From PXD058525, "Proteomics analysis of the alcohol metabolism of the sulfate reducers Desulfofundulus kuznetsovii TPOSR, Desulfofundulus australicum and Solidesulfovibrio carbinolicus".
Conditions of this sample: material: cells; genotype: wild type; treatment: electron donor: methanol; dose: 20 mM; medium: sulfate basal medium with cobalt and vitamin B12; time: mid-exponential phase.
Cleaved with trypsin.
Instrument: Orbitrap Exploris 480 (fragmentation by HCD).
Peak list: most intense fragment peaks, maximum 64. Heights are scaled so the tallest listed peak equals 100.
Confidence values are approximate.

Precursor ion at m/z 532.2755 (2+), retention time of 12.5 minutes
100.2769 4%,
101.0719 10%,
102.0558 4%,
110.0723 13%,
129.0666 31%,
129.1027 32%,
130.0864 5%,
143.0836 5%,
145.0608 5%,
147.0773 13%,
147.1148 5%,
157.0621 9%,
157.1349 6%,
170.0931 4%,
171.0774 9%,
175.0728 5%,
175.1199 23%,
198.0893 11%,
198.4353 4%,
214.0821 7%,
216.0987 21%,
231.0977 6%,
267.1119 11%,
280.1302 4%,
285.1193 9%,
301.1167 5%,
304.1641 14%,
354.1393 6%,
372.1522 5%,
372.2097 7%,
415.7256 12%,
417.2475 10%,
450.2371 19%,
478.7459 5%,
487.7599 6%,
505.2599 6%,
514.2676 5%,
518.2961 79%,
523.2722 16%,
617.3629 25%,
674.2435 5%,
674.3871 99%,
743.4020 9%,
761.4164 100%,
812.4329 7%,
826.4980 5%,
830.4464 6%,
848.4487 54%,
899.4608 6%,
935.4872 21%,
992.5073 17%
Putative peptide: AGSSSGVTIER
Estimated confidence: firm
Modifications: none | Calculated mass: 1062.5306 Da | Explained intensity: 77% | Bond coverage: 10 of 10 | Protein match: Uncharacterized protein (C3Y92_03770, A0A4P6HMS0) | Residues: 2-12 | Observed mass: 1062.536 Da
Peak assignments:
| m/z | ion |
|---|---|
| 761.4164 | y7 |
| 674.3871 | y6 |
| 518.2961 | y4 |
| 848.4487 | y8 |
| 129.0666 | b2 |
| 617.3629 | y5 |
| 175.1199 | y1 |
| 935.4872 | y9 |
| 216.0987 | b3 |
| 992.5073 | y10 |
| 523.2722 | precursor-H2O²⁺ |
| 304.1641 | y2 |
| 147.0773 | int. SS-CO |
| 415.7256 | y8-H2O²⁺ |
| 198.0893 | b3-H2O |
| 101.0719 | a2 |
| 417.2475 | y3 |
| 285.1193 | b4-H2O |
| 157.0621 | int. SS-H2O |
| 743.4020 | y7-H2O |
| 372.2097 | y7-H2O²⁺ |
| 830.4464 | y8-H2O |
| 372.1522 | b5-H2O |
| 175.0728 | int. SS |
| 145.0608 | int. GS |
| 102.0558 | immonium E |